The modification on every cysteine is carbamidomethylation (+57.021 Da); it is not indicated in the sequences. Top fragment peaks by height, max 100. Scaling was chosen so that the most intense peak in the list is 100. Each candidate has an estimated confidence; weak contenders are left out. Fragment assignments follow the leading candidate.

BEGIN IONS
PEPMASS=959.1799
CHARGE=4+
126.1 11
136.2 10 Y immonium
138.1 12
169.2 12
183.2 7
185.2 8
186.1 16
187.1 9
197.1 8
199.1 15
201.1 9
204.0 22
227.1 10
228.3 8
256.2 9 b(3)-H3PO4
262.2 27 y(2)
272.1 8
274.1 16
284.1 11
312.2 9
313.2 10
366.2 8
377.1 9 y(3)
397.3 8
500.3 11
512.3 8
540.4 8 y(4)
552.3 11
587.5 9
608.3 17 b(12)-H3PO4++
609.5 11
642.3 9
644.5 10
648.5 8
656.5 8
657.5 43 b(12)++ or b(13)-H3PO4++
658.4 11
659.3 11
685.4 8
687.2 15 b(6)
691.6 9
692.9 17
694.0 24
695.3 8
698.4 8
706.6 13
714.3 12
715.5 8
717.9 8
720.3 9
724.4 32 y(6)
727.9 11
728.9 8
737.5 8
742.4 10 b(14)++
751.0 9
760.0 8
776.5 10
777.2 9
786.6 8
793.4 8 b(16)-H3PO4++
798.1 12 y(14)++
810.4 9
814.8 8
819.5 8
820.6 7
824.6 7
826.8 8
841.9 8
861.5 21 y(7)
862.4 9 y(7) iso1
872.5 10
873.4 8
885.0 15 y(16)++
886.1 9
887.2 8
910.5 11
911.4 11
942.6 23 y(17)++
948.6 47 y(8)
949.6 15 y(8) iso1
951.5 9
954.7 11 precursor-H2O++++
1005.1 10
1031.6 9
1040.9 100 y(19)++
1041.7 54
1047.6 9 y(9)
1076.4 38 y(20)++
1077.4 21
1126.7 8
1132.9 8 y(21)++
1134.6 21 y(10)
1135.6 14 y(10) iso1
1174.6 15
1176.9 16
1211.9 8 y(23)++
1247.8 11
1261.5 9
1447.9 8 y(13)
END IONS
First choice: ADS[Phospho]PHVSGS[Phospho]EADVASLAPVDSSFSLLSVSHALYDSR (long shot, 35%) or ADS[Phospho]PHVS[Phospho]GSEADVASLAPVDSSFSLLSVSHALYDSR (long shot, 30%) or ADSPHVS[Phospho]GS[Phospho]EADVASLAPVDSSFSLLSVSHALYDSR (long shot, 10%) or ADS[Phospho]PHVSGSEADVAS[Phospho]LAPVDSSFSLLSVSHALYDSR (long shot, 10%)
Protein: GATOR2 complex protein WDR24 (WDR24, Q96S15)
Position in protein: 592-627
Measured neutral mass: 3832.690 Da

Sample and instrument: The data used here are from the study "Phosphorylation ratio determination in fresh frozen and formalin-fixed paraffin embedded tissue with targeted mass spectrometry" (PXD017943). Sample species: Homo sapiens. Sample conditions: material: fresh frozen brain tissue; clinical group: normal brain. Run on Orbitrap Fusion Lumos. The fragment scans are low resolution (about ±0.5 m/z).